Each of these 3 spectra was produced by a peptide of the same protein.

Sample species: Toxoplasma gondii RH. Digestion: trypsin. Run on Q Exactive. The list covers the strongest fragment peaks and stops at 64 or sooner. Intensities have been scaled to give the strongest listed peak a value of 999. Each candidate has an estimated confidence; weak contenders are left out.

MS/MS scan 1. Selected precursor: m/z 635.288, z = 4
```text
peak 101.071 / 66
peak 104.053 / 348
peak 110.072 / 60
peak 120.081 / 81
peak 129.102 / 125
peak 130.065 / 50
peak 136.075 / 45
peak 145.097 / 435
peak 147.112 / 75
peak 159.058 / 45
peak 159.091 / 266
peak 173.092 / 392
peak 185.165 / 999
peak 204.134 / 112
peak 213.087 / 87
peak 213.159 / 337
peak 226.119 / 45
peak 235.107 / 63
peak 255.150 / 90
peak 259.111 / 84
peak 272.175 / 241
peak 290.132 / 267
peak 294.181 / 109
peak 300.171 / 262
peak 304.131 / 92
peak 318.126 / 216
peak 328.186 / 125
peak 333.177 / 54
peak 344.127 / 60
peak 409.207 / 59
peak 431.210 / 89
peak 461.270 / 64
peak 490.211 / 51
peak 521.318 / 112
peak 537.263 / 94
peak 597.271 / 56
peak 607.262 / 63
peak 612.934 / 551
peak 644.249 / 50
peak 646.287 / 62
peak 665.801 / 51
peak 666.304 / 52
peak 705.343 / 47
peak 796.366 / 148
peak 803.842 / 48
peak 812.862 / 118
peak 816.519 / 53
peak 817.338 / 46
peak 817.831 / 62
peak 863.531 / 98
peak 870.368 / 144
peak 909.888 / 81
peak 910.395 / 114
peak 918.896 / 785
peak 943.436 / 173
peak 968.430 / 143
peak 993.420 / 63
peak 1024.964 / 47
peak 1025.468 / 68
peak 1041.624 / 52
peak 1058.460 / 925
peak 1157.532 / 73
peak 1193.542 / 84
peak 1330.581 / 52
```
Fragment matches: 101.071: Q immonium | 104.053: M immonium | 110.072: H immonium | 129.102: y1-H2O | 136.075: Y immonium | 145.097: a2 | 147.112: y1 | 159.091: W immonium | 173.092: b2 | 185.165: int LV-CO | 204.134: y2 | 213.087: int PD | 213.159: int LV | 272.175: int WL-CO | 290.132: int MW-CO | 300.171: int WL | 304.131: b3 | 318.126: int MW | 333.177: y3 | 344.127: int PDM | 431.210: int MWL | 461.270: y4 | 490.211: b4 | 597.271: y10++ | 612.934: y15+++ | 644.249: int PDMYH | 665.801: y11++ | 666.304: y11++ M+1 | 705.343: y6 | 803.842: y13-H2O++ | 812.862: y13++ | 870.368: y14++ | 909.888: y15-H2O++ | 910.395: y15-H2O++ M+1 | 918.896: y15++ | 968.430: y16++ | 993.420: y8 | 1024.964: y17++ | 1025.468: y17++ M+1 | 1193.542: y10
Hits:
1. TAMWLVPDMYHSLC[Carbamidomethyl]QEDKEGK | 90%

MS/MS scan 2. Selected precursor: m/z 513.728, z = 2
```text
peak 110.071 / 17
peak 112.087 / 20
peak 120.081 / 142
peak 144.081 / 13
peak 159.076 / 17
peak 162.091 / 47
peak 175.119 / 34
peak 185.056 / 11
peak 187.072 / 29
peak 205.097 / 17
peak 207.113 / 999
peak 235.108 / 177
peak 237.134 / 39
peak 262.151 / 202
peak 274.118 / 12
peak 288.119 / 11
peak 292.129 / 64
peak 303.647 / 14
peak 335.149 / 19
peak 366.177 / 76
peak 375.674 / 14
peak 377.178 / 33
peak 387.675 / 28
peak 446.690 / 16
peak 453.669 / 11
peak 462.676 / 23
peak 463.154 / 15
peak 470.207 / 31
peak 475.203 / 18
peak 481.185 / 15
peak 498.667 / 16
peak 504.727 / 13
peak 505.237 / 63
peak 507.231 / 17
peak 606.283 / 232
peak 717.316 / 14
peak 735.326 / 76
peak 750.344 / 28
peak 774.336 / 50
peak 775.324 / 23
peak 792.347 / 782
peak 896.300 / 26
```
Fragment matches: 112.087: R-NH3 immonium | 120.081: F immonium | 159.076: int GE-CO | 175.119: y1 | 187.072: int GE | 205.097: int FG | 207.113: a2 | 235.108: b2 | 262.151: y2 | 274.118: b3-H2O | 288.119: int GET | 292.129: b3 | 303.647: y5++ | 377.178: y3 | 387.675: y7-H2O++ | 470.207: y8++ | 504.727: precursor-H2O++ | 505.237: y4 | 606.283: y5 | 717.316: y6-H2O | 735.326: y6 | 774.336: y7-H2O | 775.324: y7-NH3 | 792.347: y7
Hits:
1. SFGETQDSR | 99%

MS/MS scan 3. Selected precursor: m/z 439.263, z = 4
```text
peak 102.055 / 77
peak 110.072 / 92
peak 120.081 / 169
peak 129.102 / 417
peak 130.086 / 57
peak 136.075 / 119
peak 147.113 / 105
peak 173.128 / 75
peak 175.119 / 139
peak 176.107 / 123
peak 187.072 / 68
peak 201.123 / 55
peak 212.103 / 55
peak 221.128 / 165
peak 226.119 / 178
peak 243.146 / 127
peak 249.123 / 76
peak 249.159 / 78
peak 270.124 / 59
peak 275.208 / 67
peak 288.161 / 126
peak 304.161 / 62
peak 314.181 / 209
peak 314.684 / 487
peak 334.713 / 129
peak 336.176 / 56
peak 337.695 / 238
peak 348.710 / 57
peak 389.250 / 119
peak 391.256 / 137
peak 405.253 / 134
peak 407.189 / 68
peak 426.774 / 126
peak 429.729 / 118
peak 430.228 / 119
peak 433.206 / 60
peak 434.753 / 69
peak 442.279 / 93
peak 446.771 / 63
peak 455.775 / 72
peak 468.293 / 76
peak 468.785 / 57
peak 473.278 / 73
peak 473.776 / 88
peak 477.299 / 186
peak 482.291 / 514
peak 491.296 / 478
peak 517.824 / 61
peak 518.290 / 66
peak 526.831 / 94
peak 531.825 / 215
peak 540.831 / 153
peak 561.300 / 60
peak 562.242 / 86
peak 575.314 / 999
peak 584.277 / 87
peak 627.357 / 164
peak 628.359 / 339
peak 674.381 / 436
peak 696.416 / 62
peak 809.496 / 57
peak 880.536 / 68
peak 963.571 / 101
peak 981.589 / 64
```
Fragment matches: 102.055: E immonium | 129.102: y1-H2O | 130.086: y1-NH3 | 147.113: y1 | 173.128: int TV-CO | 187.072: int GE | 201.123: int TV | 212.103: int PN | 243.146: int NK | 275.208: y2 | 288.161: y5++ | 337.695: y6++ | 348.710: b6++ | 389.250: y3 | 405.253: b7++ | 482.291: b9-H2O++ | 491.296: b9++ | 518.290: y4 | 531.825: b10-H2O++ | 540.831: b10++ | 575.314: y5 | 674.381: y6 | 696.416: b6 | 809.496: b7 | 880.536: b8 | 963.571: b9-H2O | 981.589: b9
Hits:
1. TKRPNVLATVVGENKK | 99%

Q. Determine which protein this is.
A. Lysophospholipase, putative (BN1205_033790, B9QG70).

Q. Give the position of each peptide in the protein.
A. TKRPNVLATVVGENKK (428-443), SFGETQDSR (619-627), TAMWLVPDMYHSLCQEDKEGK (897-917).

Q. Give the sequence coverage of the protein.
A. They cover 46 of 955 residues (5%).